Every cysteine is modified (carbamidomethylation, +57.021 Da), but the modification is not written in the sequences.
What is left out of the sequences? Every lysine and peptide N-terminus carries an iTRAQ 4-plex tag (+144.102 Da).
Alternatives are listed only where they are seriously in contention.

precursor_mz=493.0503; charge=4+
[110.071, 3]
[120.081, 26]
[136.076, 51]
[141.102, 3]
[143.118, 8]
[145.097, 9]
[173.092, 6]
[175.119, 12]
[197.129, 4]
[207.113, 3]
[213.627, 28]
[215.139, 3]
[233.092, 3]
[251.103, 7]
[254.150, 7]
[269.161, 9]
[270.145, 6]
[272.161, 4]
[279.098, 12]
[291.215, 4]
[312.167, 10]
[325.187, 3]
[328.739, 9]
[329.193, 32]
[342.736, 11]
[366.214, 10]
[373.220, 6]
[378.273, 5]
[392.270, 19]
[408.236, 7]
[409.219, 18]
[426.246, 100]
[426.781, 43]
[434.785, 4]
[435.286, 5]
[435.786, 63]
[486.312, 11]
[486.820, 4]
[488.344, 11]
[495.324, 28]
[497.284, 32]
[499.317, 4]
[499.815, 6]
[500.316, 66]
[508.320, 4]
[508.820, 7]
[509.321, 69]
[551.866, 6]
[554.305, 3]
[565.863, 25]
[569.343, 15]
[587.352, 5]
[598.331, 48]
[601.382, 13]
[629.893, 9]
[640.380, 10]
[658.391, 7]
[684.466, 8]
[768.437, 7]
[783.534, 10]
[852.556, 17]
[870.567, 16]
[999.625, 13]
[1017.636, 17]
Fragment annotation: y1 (175.12), y3 (329.19), y4 (426.25), y4++ (213.63), y5 (497.28), y6 (598.33), y8 (768.44), b2 (488.34), b4 (684.47), b4++ (342.74), b5 (783.53), b5++ (392.27), b6 (870.57), b6++ (435.79), b7 (1017.64), b7++ (509.32), b8++ (565.86), b9++ (601.38), b10++ (629.89), y3-NH3 (312.17), y4-H2O (408.24), y4-NH3 (409.22), b6-H2O (852.56), b6-H2O++ (426.78), b7-H2O (999.63), b7-H2O++ (500.32), internal-TA-CO (145.10), internal-TA (173.09), internal-PV (197.13), internal-IT (215.14), internal-GIT-H2O (254.15), internal-TAP (270.15), internal-GIT (272.16), Imm-F (120.08)
Suggested sequence: AKPVVSFIAGITAPPGR - confident
PTMs: only the fixed ones; Elemental formula: C86[13C]6H153N23[15N]2O22; Calculated monoisotopic mass: 1968.1764 Da; Matched intensity: 75%; From protein: Succinate--CoA ligase [ADP/GDP-forming] subunit alpha, mitochondrial (Suclg1, Q9WUM5); Measured neutral mass: 1968.172 Da; Residues whose order the peaks leave open: A1-K2, P3-V4, P15-G16

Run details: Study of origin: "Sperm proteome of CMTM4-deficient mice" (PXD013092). The sample material stems from Mus musculus. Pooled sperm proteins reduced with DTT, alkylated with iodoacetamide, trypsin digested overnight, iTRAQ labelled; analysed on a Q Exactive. Sample conditions: material: sperm; itraq mix: Cmtm4 knockout and wild type. The protease here was trypsin. Spectra were acquired on Q Exactive.